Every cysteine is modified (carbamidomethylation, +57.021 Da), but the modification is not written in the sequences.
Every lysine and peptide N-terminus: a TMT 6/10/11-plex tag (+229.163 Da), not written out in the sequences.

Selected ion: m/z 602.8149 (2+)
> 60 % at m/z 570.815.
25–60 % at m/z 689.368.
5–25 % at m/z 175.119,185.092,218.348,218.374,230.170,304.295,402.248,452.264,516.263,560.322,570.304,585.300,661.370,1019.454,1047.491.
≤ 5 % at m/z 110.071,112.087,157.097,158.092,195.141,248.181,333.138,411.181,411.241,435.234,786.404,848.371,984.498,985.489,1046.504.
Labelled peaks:
175.12	y1+ +R
516.26	y4+ +PPM[+15.9949]
560.32	b4+
689.37	b5+ +E
786.40	b6+ +P
158.09	y1-NH3+
452.26	y4-CH4SO+
661.37	a5+
570.82	p-CH4SO++
112.09	immonium R-NH3
230.17	intact tag
Sequence: GTATEPPM[+15.9949]R
Probability correct: 98%
Could also be: -
Elemental formula: C47[13C]4H86N13[15N]O17S
Theoretical neutral mass: 1203.6121 Da
Error: +2.6 ppm
From protein: CTTNBP2 N-terminal like (Cttnbp2nl, A0ABK0LXY2)
Location: 337-345
Residues the ladder does not order: G1-T4, P7-M8

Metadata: The sample was sourced from Rattus norvegicus. Sample conditions: material: adenohypophysis; multiplexed conditions: negative control and GnRH (gonadorelin) treated. The protease here was trypsin. Recorded with HCD fragmentation (instrument: Q Exactive HF).